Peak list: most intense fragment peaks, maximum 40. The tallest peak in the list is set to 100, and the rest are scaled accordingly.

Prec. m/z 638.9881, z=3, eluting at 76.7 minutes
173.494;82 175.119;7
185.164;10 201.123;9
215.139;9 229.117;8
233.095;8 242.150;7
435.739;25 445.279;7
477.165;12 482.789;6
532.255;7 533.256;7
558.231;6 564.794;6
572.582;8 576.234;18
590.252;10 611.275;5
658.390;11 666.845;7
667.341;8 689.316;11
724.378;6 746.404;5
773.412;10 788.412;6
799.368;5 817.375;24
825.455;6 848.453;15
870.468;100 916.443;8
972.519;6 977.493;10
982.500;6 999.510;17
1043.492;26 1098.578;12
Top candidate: VC[Carboxymethyl]SEVLQVEPDNVNALK
Assignment confidence: 0.99
Not ruled out: none
Calculated monoisotopic mass: 1913.9404 Da | Error: +1.1 ppm | Explained intensity: 53% | Precursor neutral mass: 1913.942 Da | Order not fixed by the main ion series: V1-E4, N12-V13, N14-K17
Peak labels:
  201.123 internal EV-CO
  229.117 internal EV
  233.095 a2
  242.150 internal LQ
  435.739 y8²⁺
  445.279 y4
  477.165 b4
  576.234 b5
  611.275 internal PDNVNA
  658.390 y6
  689.316 b6
  773.412 y7
  799.368 b7-H2O
  817.375 b7
  870.468 y8
  916.443 b8
  999.510 y9
  1098.578 y10

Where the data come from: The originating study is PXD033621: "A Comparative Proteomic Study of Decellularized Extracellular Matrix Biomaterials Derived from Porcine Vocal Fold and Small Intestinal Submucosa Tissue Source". The sample material stems from Sus scrofa. Experimental condition: material: vocal fold; treatment: decellularized. Protease used: trypsin. MS used: Orbitrap Fusion.